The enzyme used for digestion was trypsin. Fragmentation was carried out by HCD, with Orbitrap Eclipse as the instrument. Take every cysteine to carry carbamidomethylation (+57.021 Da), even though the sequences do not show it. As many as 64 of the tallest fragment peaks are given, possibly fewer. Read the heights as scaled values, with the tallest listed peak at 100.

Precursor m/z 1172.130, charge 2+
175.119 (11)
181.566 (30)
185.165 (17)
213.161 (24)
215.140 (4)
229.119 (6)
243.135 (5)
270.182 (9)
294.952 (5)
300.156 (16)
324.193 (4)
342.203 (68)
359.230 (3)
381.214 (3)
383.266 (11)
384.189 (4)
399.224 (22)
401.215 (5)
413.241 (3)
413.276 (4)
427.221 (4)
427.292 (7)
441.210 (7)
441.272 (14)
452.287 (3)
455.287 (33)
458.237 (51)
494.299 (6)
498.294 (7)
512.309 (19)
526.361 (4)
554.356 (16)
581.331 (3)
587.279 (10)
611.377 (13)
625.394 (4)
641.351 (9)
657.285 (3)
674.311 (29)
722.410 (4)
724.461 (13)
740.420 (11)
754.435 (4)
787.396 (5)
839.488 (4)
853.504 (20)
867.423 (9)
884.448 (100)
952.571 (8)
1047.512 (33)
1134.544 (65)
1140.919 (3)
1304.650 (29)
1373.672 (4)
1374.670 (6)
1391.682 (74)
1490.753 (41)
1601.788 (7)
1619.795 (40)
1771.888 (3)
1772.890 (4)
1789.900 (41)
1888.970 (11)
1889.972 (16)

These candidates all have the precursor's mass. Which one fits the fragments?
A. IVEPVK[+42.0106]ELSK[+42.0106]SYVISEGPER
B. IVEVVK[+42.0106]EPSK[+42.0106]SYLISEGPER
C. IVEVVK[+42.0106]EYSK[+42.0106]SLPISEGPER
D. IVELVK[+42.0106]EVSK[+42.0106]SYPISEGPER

Answer: D

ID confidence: 90%
Fragment assignments:
ion	m/z
y8	884.448
y12	1391.682
b3	342.203
y10	1134.544
y4	458.237
y15	1789.900
y13	1490.753
y14	1619.795
b4	455.287
y9	1047.512
y11	1304.650
y6	674.311
b2	213.161
internal VK[+42.0106]E	399.224
b7	853.504
internal ELVK[+42.0106]	512.309
a2	185.165
y16 13C	1889.972
internal K[+42.0106]E	300.156
b5	554.356
internal VELV	441.272
b6	724.461
y16	1888.970
y1	175.119
internal LVK[+42.0106]	383.266
y5	587.279
internal VK[+42.0106]	270.182
y8-NH3	867.423
b8	952.571
y14-H2O	1601.788
internal VK[+42.0106]EV	498.294
a4	427.292
y4-NH3	441.210
internal VE	229.119
y12-H2O 13C	1374.670
internal EL	243.135
y3	401.215
y7	787.396
y15-H2O 13C	1772.890
y12-H2O	1373.672
b3-H2O	324.193
internal EL-CO	215.140
a5	526.361
internal PISE	427.221
y3-NH3	384.189
internal VK[+42.0106]E-H2O	381.214
y6-NH3	657.285
y15-H2O	1771.888